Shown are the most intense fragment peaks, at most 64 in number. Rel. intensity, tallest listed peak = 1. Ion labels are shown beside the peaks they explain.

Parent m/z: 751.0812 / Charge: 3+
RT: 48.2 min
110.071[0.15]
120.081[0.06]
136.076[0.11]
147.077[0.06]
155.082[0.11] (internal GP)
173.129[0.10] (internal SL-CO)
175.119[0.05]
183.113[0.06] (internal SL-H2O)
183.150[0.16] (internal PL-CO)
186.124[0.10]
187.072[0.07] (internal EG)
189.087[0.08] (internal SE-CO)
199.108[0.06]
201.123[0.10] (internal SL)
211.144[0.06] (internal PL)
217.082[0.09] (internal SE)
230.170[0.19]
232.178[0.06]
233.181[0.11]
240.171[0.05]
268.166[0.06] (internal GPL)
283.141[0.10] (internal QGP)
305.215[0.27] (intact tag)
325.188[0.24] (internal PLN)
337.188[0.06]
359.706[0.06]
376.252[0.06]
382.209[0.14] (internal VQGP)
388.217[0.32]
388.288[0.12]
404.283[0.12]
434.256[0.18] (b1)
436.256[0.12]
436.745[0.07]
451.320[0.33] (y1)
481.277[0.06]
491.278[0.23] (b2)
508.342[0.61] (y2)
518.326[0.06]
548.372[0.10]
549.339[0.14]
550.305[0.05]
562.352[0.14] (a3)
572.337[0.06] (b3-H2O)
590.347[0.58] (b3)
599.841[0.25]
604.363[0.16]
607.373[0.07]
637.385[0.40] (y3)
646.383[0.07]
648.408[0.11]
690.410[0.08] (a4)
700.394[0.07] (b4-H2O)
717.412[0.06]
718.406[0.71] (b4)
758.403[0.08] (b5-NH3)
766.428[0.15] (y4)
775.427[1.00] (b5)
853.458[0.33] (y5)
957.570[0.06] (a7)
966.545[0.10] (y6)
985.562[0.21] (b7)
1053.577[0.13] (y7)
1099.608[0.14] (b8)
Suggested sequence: [TMTpro]-EGVQGPLNVSLSEEGK[TMTpro]
Confidence: confident, 99%
Modified residues: a TMTpro tag on the N-terminus and a TMTpro tag on K16
Molecular formula: C85[13C]14H165N21[15N]4O33
Precursor mass error: -6.0 ppm
Share of listed intensity explained: 70%
Protein's organism: Homo sapiens
Residues the ladder does not order: P6-L7

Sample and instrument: The origin of the sample is Homo sapiens. Sample details: strain: LNCaP; material: nuclear lysate. Cleaved with trypsin. Peptides were fragmented with HCD and the spectra were recorded on Orbitrap Exploris 480.